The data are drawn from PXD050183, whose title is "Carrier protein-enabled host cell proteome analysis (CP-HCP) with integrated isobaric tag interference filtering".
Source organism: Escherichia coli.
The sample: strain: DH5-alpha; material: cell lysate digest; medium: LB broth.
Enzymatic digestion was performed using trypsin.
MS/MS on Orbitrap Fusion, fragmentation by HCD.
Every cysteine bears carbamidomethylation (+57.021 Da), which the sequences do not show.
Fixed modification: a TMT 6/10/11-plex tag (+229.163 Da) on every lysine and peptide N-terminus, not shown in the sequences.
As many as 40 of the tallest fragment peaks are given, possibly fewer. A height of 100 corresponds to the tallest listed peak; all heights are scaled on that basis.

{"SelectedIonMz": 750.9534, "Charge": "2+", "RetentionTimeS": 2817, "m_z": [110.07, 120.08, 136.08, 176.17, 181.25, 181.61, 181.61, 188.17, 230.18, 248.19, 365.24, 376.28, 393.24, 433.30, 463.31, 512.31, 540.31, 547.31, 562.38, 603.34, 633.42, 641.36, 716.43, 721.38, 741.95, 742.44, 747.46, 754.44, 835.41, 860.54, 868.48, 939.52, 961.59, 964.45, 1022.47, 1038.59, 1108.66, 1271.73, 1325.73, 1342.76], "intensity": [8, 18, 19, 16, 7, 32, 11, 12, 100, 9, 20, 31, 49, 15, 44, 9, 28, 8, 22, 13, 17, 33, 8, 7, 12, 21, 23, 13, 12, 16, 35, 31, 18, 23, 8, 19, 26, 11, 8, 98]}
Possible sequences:
  YFTLNAVSK 99%
Monoisotopic mass: 1499.8754 Da
Share of listed intensity explained: 55%
Cleavages seen: 8 of 8
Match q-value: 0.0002
Peak assignments:
immonium F	120.08
immonium Y	136.08
a1	365.24
y1	376.28
b1	393.24
y2	463.31
a2	512.31
b2	540.31
y3	562.38
y4	633.42
b3	641.36
p-H2O++	741.95
p-NH3++	742.44
y5	747.46
b4	754.44
y6	860.54
b5	868.48
b6	939.52
y7	961.59
b7	1038.59
y8	1108.66